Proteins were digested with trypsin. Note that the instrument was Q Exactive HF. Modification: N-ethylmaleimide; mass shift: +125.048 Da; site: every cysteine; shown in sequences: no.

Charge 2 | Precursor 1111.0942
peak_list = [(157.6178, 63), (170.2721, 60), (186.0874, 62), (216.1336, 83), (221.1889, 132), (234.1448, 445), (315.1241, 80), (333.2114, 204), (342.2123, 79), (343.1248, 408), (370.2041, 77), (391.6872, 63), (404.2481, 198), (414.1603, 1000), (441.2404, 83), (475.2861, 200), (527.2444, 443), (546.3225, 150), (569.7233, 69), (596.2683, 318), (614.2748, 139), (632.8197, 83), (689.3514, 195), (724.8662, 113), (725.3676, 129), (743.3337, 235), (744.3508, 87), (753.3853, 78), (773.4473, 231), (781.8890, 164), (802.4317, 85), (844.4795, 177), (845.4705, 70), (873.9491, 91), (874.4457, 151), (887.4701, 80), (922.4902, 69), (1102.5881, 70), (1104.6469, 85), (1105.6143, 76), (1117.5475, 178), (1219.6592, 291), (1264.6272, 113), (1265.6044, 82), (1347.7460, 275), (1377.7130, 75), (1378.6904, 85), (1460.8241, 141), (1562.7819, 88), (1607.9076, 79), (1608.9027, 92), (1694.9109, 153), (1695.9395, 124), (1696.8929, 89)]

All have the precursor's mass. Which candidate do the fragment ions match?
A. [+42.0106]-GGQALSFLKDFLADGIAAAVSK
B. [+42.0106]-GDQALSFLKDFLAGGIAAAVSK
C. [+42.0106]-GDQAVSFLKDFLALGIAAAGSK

Option: B; peptide: [+42.0106]-GDQALSFLKDFLAGGIAAAVSK. Looking at matched b and y ions, we get 9 for A, 27 for B and 3 for C.

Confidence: confident
Ions assigned: AGG internal = 186.0874; y2-H2O = 216.1336; y2 = 234.1448; a3 = 315.1241; y3 = 333.2114; b3 = 343.1248; y4 = 404.2481; b4 = 414.1603; y5 = 475.2861; b5 = 527.2444; y6 = 546.3225; b6-H2O = 596.2683; b6 = 614.2748; b11^2 = 632.8197; b12^2 = 689.3514; b13^2 = 724.8662; b13^2 iso1 = 725.3676; b7-H2O = 743.3337; b14^2 = 753.3853; y9 = 773.4473; b15^2 = 781.8890; y10 = 844.4795; b17^2 = 873.9491; b8 = 874.4457; precursor-NH3^2 = 1102.5881; y12 = 1104.6469; b10 = 1117.5475; y13 = 1219.6592; b11 = 1264.6272; y14 = 1347.7460; b12 = 1377.7130; y15 = 1460.8241; b15 = 1562.7819; y16 = 1607.9076; y16 iso1 = 1608.9027